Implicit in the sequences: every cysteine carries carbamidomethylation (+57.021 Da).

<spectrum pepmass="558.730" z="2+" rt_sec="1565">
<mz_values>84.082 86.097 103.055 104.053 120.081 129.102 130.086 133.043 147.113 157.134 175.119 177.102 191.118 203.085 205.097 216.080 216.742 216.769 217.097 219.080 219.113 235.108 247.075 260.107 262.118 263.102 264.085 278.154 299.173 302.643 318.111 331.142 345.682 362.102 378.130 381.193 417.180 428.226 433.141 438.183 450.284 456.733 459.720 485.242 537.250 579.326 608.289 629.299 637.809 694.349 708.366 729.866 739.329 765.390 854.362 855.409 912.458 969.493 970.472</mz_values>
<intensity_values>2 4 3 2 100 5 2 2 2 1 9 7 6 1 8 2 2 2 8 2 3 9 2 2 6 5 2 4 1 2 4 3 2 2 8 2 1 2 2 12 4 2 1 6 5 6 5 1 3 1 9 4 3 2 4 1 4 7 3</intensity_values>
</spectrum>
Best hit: FDDMAVCMK (0.99)
PTMs: only the fixed ones | Matched intensity: 60% | Cleavages seen: 7 of 8 | Source protein: 14-3-3 protein zeta:delta (EmuJ_001060100, A0A068YL65) | Residues: 34-42 | Order taken from the database: F1-D2
Fragment ions: 84.082: imm. K-NH3; 104.053: imm. M; 120.081: imm. F; 129.102: y1-H2O; 130.086: y1-NH3; 133.043: imm. C(cam); 147.113: y1; 203.085: internal MA; 219.080: internal DM-CO; 235.108: a2; 247.075: internal DM; 260.107: internal VC; 263.102: b2; 278.154: y2; 318.111: internal DMA; 331.142: internal AVC; 362.102: internal DDM; 378.130: b3; 417.180: internal DMAV; 433.141: internal DDMA; 438.183: y3; 537.250: y4; 608.289: y5; 739.329: y6; 854.362: y7

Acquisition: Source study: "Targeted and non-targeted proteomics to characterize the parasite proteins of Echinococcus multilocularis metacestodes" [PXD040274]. Organism(s): Echinococcus multilocularis. Conditions of this sample: material: metacestode vesicle tissue; method: nanoLC C18, Q Exactive, data-dependent label-free. Proteolytic enzyme: trypsin. Precursors were fragmented using HCD.